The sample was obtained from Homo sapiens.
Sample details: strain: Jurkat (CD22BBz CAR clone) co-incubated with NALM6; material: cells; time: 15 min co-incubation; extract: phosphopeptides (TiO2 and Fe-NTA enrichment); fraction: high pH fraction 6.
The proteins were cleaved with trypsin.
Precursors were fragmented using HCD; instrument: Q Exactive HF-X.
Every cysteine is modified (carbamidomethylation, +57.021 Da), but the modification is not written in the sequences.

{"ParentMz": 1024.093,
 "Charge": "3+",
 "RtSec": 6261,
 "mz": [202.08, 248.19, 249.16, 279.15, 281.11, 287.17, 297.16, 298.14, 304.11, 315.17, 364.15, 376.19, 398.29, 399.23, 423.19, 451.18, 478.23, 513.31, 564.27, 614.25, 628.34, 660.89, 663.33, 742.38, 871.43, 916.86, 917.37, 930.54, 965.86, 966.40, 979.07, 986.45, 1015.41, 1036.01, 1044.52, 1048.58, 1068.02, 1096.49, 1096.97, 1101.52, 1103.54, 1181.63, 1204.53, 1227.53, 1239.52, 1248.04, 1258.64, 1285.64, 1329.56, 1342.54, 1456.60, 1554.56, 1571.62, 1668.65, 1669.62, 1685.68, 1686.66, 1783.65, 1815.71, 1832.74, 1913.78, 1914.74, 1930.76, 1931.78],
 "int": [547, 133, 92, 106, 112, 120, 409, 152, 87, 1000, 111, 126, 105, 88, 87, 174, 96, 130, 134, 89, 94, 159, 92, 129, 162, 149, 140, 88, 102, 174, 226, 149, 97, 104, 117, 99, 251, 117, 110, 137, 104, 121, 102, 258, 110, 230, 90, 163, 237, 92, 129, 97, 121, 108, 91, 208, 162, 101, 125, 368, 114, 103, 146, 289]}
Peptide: NSLYSTDFIVFNDNDGS(ph)DDENDDK(+4)DK(+4), probability 99%
Theoretical neutral mass: 3069.2488 Da
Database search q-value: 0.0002
Source protein: Zinc finger protein 292 (ZNF292, O60281)
Position in protein: 638-663
Taxon: Homo sapiens
Residues the ladder does not order: N1-S2, S5-I9, N14-D18, K24-K26
Interpreted peaks: y3 = 398.29, y4 = 513.31, y5 = 628.34, y6 = 742.38, y7 = 871.43, y8 = 986.45, y13 = 1554.56, y14 = 1669.62, y15 = 1783.65, y16^2+ = 965.86, y17^2+ = 1015.41, b2 = 202.08, b3 = 315.17, b4 = 478.23, y11-98 = 1227.53, y12-98 = 1342.54, y13-98 = 1456.60, y14-98 = 1571.62, y15-98 = 1685.68, y16-98 = 1832.74, y16-98^2+ = 916.86, y17-98 = 1931.78, y17-98^2+ = 966.40, y19-98^2+ = 1096.49, y21-98^2+ = 1204.53, y22-98^2+ = 1248.04, y23-98^2+ = 1329.56, b3-18 = 297.16, b3-17 = 298.14, a3 = 287.17, int STD = 304.11, int DFI = 376.19, int STDF = 451.18